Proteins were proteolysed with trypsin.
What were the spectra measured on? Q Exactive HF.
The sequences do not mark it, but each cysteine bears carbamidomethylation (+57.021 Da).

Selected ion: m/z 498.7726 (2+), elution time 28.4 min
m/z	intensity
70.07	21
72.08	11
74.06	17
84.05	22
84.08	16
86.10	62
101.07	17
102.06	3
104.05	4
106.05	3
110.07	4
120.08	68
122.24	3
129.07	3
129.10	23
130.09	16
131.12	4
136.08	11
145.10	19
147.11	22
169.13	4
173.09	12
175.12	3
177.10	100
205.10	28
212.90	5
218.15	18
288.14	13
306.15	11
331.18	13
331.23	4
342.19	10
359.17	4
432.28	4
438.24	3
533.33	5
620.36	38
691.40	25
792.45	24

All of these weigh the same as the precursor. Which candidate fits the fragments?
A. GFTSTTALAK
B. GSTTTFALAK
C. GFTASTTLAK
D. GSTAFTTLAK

Selected: C, GFTASTTLAK. How many b and y ions does each candidate match? 7 for A, 3 for B, 10 for C and 5 for D.

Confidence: firm
Peak annotations: 74.06 [T immonium] | 84.08 [K-NH3 immonium] | 86.10 [L/I immonium] | 120.08 [F immonium] | 129.10 [y1-H2O] | 130.09 [y1-NH3] | 145.10 [internal TA-CO] | 147.11 [y1] | 173.09 [internal TA] | 177.10 [a2] | 205.10 [b2] | 218.15 [y2] | 288.14 [b3-H2O] | 306.15 [b3] | 331.23 [y3] | 359.17 [b4-H2O] | 432.28 [y4] | 533.33 [y5] | 620.36 [y6] | 691.40 [y7] | 792.45 [y8]